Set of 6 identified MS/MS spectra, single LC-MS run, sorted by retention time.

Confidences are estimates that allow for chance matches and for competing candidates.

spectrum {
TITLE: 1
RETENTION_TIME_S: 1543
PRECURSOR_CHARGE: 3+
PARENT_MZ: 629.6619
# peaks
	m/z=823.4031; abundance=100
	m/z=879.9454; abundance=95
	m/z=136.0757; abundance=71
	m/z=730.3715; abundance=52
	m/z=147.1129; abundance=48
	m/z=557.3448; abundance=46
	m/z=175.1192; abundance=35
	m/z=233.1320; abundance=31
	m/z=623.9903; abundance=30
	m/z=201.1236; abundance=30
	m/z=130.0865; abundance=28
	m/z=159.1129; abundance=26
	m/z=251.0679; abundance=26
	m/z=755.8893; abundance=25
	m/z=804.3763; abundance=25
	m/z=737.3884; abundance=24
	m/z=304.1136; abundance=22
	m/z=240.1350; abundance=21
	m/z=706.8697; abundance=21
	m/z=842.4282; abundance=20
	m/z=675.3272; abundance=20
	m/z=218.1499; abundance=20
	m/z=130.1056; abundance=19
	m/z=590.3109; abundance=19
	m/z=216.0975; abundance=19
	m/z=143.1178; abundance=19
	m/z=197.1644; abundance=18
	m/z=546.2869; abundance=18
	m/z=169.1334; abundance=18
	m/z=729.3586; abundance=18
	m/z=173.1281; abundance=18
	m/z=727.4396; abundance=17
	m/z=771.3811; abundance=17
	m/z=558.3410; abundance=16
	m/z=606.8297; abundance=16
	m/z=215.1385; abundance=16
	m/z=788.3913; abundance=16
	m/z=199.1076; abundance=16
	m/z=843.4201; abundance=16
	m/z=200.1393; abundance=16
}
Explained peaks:
  147.1129 y1
  218.1499 y2
  546.2869 y5
  675.3272 y6
  804.3763 y7
  730.3715 y13(2+)
  823.4031 y15(2+)
  879.9454 y16(2+)
  606.8297 b11(2+)
  706.8697 b13(2+)
  771.3811 b14(2+)
  130.0865 y1-NH3
  200.1393 y2-H2O
  201.1236 y2-NH3
  623.9903 precursor-NH3(3+)
Ranking:
  KLADDRSALLEEAEQAK (90%)
PTMs: none
Calculated monoisotopic mass: 1885.9745 Da
Precursor error: -5.6 ppm
Observed mass: 1885.964 Da

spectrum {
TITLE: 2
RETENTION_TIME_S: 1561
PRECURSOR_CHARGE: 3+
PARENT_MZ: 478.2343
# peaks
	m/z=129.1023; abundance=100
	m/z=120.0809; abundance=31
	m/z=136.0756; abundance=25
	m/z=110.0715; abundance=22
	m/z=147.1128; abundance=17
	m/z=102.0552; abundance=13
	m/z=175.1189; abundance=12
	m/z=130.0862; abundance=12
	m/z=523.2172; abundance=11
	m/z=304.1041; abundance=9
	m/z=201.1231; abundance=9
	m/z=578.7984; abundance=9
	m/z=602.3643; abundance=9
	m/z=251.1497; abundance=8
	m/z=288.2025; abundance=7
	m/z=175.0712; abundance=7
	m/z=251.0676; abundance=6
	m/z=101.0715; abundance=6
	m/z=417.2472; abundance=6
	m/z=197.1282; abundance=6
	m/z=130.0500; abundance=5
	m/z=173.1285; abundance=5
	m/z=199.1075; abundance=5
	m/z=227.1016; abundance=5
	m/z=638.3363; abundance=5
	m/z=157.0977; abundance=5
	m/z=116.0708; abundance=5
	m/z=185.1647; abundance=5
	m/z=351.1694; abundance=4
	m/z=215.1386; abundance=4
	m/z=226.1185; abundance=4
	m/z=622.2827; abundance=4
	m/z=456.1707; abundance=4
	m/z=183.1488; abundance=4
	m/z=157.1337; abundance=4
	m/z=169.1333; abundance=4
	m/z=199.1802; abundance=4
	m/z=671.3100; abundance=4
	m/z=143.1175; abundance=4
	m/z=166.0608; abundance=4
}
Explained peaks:
  147.1128 y1
  351.1694 y3
  523.2172 y5
  622.2827 y6
  157.0977 b2
  130.0862 y1-NH3
  129.1023 a2
  251.1497 IH internal
  101.0715 Q immonium
  102.0552 E immonium
  110.0715 H immonium
  120.0809 F immonium
Ranking:
  GVIHFEQVGDTCK (90%)
Observed mass: 1431.681 Da

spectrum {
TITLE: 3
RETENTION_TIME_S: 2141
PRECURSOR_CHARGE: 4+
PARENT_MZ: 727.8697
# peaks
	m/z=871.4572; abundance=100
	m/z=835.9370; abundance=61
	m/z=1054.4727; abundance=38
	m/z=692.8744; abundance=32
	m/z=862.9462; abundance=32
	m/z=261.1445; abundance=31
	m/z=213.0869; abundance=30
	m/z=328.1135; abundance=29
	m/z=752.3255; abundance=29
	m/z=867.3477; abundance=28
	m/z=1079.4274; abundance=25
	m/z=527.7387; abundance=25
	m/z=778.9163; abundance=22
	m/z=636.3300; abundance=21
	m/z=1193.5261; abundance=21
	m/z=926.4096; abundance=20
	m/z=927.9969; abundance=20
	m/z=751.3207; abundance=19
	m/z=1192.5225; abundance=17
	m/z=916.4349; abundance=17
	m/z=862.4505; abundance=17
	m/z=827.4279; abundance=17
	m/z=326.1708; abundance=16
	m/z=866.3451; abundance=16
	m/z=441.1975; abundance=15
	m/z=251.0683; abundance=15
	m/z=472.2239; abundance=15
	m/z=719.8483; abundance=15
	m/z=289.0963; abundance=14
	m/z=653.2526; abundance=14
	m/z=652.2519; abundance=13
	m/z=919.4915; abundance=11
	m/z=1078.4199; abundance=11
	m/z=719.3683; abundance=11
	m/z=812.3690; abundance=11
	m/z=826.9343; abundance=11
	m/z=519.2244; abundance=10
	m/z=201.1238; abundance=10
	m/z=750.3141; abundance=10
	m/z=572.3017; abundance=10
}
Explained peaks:
  572.3017 y11(2+)
  636.3300 y12(2+)
  692.8744 y13(2+)
  778.9163 y15(2+)
  835.9370 y16(2+)
  871.4572 y17(2+)
  927.9969 y18(2+)
  812.3690 b8
  926.4096 b9
  1054.4727 b10
  527.7387 b10(2+)
  827.4279 y8-H2O
  826.9343 y16-H2O(2+)
  862.4505 y17-H2O(2+)
  862.9462 y17-NH3(2+)
  919.4915 y18-NH3(2+)
  519.2244 b10-NH3(2+)
Ranking:
  AGAFEHQANQIANTAIQLANAGGNTNRR (90%)
PTMs: none
Calculated monoisotopic mass: 2907.4448 Da
Precursor error: +1.7 ppm
Observed mass: 2907.450 Da

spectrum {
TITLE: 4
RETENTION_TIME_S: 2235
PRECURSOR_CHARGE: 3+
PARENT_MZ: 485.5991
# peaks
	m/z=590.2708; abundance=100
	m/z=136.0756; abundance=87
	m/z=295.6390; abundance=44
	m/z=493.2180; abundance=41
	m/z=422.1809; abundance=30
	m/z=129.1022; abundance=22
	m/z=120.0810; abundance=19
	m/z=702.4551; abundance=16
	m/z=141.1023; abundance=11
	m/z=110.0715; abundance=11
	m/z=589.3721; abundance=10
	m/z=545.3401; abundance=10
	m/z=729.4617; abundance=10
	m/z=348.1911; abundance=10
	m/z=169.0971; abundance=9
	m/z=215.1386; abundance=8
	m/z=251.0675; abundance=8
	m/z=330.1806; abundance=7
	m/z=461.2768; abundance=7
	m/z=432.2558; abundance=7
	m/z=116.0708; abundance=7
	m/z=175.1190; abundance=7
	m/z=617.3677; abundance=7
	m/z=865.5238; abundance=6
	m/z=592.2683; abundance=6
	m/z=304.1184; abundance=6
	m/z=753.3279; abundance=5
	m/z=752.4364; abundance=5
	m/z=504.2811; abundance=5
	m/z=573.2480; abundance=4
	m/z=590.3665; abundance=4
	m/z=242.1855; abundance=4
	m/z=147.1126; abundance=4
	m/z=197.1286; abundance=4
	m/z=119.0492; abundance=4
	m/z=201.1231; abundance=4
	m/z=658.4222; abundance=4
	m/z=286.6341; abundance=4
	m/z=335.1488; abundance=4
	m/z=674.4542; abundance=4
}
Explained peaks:
  175.1190 y1
  335.1488 y3
  422.1809 y4
  493.2180 y5
  590.2708 y6
  295.6390 y6(2+)
  753.3279 y7
  242.1855 b2
  589.3721 b5
  702.4551 b6
  865.5238 b7
  573.2480 y6-NH3
  286.6341 y6-H2O(2+)
  674.4542 a6
  141.1023 PA-CO internal
  169.0971 PA internal
  201.1231 LS internal
  330.1806 LSF-H2O internal
  348.1911 LSF internal
  461.2768 LSFL internal
  120.0810 F immonium
  136.0756 Y immonium
Ranking:
  LKLSFLYPASCGR (90%)
Observed mass: 1453.775 Da

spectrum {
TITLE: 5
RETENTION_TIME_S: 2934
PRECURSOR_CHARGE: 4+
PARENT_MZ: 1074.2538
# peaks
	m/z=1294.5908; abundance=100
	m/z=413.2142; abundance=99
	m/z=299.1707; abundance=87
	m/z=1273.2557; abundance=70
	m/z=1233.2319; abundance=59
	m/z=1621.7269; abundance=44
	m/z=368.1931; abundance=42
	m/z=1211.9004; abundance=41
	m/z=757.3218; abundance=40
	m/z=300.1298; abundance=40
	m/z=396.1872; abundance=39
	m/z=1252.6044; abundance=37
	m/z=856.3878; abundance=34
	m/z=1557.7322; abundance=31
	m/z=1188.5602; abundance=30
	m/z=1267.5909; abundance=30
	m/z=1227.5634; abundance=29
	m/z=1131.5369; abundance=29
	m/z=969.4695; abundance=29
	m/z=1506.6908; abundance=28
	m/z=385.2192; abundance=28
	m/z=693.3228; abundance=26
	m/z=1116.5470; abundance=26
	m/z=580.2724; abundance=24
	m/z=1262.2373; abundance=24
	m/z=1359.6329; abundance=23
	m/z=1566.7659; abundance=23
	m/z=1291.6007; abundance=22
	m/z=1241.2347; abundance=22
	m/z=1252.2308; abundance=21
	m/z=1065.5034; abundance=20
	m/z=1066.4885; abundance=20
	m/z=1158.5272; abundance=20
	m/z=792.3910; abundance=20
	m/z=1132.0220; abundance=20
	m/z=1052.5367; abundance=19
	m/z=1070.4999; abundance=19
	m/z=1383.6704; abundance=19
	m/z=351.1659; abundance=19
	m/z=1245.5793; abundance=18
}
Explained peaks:
  757.3218 y6
  856.3878 y7
  969.4695 y8
  1116.5470 y9
  1245.5793 y10
  1359.6329 y11
  1506.6908 y12
  1621.7269 y13
  1065.5034 y18(2+)
  1158.5272 y20(2+)
  1233.2319 y32(3+)
  1262.2373 y33(3+)
  1294.5908 y34(3+)
  299.1707 b3
  413.2142 b4
  1267.5909 b12
  693.3228 y6-CH4SO
  792.3910 y7-CH4SO
  1052.5367 y9-CH4SO
  1227.5634 y10-H2O
  1557.7322 y13-CH4SO
  396.1872 b4-NH3
  580.2724 b6-NH3
  1131.5369 b21-NH3(2+)
  385.2192 a4
  300.1298 GQN internal
Ranking:
  LGQNPSPSELEDLIRDVDADNSGHIDFNEFLVM[Oxidation]M[Oxidation]SQTK (90%)
PTMs: oxidation on M33 and oxidation on M34
Calculated monoisotopic mass: 4292.9842 Da
Precursor error: +0.4 ppm
Observed mass: 4292.986 Da

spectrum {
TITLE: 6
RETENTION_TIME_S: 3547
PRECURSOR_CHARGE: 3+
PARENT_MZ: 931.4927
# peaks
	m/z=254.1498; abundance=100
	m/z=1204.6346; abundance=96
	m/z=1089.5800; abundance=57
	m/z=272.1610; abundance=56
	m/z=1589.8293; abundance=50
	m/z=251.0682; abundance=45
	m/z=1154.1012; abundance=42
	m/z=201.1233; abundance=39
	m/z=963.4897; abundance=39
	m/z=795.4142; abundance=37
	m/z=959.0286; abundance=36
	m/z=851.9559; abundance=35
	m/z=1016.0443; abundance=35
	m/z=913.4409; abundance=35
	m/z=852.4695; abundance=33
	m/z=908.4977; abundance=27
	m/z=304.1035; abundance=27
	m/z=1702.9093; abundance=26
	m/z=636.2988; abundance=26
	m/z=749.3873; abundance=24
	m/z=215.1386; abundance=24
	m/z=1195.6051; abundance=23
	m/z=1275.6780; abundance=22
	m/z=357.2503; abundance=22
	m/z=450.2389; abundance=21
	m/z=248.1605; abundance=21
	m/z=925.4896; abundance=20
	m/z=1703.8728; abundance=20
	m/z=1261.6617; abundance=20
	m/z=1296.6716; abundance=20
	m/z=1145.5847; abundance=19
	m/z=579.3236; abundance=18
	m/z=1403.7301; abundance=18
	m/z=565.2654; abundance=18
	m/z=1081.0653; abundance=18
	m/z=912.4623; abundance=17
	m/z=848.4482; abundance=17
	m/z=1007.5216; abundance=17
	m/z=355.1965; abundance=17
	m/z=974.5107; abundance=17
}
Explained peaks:
  248.1605 y2
  450.2389 y4
  565.2654 y5
  636.2988 y6
  749.3873 y7
  848.4482 y8
  963.4897 y9
  1589.8293 y15
  795.4142 y15(2+)
  1702.9093 y16
  851.9559 y16(2+)
  908.4977 y17(2+)
  959.0286 y18(2+)
  1016.0443 y19(2+)
  1089.5800 y20(2+)
  1154.1012 y21(2+)
  1204.6346 y22(2+)
  1296.6716 y24(2+)
  201.1233 b2
  272.1610 b3
  1007.5216 y19-NH3(2+)
  1081.0653 y20-NH3(2+)
  1145.5847 y21-NH3(2+)
  254.1498 b3-H2O
  925.4896 precursor-H2O(3+)
  215.1386 LT internal
Ranking:
  LSALTEFNTLLGEQAIKDVIADCVTK (90%)
Observed mass: 2791.456 Da

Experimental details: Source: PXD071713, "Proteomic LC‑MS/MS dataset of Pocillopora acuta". The analysed material came from Pocillopora acuta. Sample conditions: material: whole larvae (pool of 10); time: planula larva. For digestion, trypsin was used. The instrument was Q Exactive HF, and the fragmentation method was HCD.